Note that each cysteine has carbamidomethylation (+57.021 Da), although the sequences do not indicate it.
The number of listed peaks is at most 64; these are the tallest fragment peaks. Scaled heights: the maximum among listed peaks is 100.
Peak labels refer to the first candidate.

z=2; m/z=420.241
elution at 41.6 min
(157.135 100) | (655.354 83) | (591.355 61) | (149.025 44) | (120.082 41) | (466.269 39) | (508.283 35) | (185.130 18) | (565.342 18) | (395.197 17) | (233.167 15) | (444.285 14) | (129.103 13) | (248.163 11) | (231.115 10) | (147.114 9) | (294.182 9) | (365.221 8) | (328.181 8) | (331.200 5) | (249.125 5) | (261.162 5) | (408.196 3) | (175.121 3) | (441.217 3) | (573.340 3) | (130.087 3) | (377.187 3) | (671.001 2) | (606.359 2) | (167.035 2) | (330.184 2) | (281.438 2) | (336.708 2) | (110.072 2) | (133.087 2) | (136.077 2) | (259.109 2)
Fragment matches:
mz,ion
147.11,y1
248.16,y2
395.20,y3
508.28,y4
655.35,y5
328.18,y5^2
185.13,b2
129.10,y1-H2O
130.09,y1-NH3
331.20,y3-CH4SO
377.19,y3-H2O
444.29,y4-CH4SO
591.36,y5-CH4SO
157.14,a2
233.17,internal LF-CO
261.16,internal LF
408.20,internal FLM[Oxidation]
120.08,Imm-F
Top candidate: ALFLM[Oxidation]TK, probability 0.99
Calculated monoisotopic mass: 838.4623 Da
Matched intensity: 73%
Protein: Mitogen-activated protein kinase kinase kinase kinase 3 (MAP4K3, Q8IVH8)
Location: 222-228
Organism: Homo sapiens
Neutral mass: 838.467 Da
Stretches of unproven order: A1-L2

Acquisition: Sample species: Homo sapiens. The digest was prepared with trypsin. MS/MS fragmentation: HCD.